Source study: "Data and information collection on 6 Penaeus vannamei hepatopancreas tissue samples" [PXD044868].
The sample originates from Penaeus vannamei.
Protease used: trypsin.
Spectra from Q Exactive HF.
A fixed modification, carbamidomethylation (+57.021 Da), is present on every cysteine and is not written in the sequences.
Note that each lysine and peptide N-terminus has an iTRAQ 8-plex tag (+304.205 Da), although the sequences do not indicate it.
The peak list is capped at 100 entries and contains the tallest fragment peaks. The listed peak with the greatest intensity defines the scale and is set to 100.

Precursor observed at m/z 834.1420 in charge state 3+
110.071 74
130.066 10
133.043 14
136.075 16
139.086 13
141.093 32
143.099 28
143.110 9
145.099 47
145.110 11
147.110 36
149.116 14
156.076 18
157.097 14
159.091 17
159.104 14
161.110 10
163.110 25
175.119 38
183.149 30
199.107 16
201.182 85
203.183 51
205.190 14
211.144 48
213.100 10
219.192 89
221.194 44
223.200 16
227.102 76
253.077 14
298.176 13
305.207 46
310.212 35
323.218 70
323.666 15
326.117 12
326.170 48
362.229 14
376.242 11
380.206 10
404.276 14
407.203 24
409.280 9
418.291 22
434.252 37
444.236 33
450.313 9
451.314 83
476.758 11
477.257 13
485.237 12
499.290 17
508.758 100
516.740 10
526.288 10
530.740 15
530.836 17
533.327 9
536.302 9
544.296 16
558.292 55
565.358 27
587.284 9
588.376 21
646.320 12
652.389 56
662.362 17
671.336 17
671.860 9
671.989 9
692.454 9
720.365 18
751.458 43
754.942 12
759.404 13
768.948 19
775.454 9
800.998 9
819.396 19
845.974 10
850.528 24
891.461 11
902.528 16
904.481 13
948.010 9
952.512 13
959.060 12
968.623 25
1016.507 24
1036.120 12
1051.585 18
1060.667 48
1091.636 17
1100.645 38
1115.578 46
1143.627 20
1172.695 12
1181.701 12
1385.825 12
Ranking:
* GHM[+15.9949]IQEVPEVPLVVSNK: 99%
Elemental formula: C97[13C]14H186N28[15N]2O32S
Explained intensity: 36%
Protein: Large ribosomal subunit protein uL4 C-terminal domain-containing protein (C7M84_023806, A0A3R7SZH4)
Residues: 145-161
Protein's organism: Penaeus vannamei
Order not shown by the fragments: P8-E9, P11-L12
Identified fragments: y1+ 451.314; y2+ 565.358; y3+ 652.389; y4+ 751.458; y5+ 850.528; y7+ 1060.667; y7++ 530.836; y10+ 1385.825; b1+ 362.229; b2+ 499.290; b3+ 646.320; b3++ 323.666; b4+ 759.404; b4++ 380.206; b5++ 444.236; b6+ 1016.507; b6++ 508.758; b7+ 1115.578; b7++ 558.292; b9++ 671.336; b6-CH4SO+ 952.512; b7-CH4SO+ 1051.585; internal VPL 310.212; internal EVP 326.170; internal VPLV 409.280; internal PEVPL 536.302; H immonium 110.071